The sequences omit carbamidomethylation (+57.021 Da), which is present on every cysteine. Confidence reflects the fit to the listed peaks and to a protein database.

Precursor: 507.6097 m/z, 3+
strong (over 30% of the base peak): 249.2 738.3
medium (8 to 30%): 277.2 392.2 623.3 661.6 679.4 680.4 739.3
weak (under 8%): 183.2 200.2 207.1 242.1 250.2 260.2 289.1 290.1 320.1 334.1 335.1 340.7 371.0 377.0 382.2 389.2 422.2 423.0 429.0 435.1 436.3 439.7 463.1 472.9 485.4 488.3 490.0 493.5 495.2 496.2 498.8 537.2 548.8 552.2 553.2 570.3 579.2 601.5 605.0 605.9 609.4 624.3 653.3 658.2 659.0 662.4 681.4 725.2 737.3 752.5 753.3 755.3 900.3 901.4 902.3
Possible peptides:
1) AQIIHDSFNLASAK[Label:13C(6)] (prob. 0.99)
PTMs: a heavy SILAC label on K14 | Chemical formula: C61[13C]6H107N19O21 | Calculated monoisotopic mass: 1519.8090 Da | Matched intensity: 9% | From protein: Aminopeptidase N (Anpep, P97449) | Position in protein: 658-671 | Measured neutral mass: 1519.807 Da | Stretches of unproven order: A1-Q2, I4-D6, S7-F8, N9-L10, A11-K14
Ion assignments:
b2: 200.2
y4: 382.2
y8++: 422.2
y11++: 605.0
y6: 609.4
y12++: 661.6

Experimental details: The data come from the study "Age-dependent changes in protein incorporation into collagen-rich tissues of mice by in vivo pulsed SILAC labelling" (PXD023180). Sampled organism(s): Mus musculus. Sample conditions: treatment: pulsed SILAC heavy lysine diet. Digestion enzyme: trypsin. Frag. method: CID. MS2 resolution: low (0.5 m/z tolerance).